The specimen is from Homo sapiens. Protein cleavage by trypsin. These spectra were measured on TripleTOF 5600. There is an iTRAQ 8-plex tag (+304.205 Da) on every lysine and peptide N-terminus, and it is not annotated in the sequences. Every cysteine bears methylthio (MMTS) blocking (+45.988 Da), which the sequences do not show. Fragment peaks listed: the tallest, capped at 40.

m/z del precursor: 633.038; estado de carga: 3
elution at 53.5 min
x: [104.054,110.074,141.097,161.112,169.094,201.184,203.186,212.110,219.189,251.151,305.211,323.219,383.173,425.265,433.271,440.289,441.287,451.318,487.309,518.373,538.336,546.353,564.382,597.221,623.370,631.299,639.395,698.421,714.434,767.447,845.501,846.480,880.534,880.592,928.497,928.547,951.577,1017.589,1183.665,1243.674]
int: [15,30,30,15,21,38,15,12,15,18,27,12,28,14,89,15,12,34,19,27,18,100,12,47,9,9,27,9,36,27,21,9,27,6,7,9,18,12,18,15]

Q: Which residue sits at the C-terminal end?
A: R = arginine.

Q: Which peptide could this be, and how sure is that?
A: QLPAMTALQTLHLR, 99%

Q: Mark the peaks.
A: 425.265 is y(3) | 538.336 is y(4) | 639.395 is y(5) | 767.447 is y(6) | 880.534 is y(7) | 951.577 is y(8) | 1183.665 is y(10) | 433.271 is b(1) | 546.353 is b(2) | 714.434 is b(4) | 845.501 is b(5) | 1017.589 is b(7) | 251.151 is internal-LH | 104.054 is imm. M | 110.074 is imm. H | 305.211 is intact tag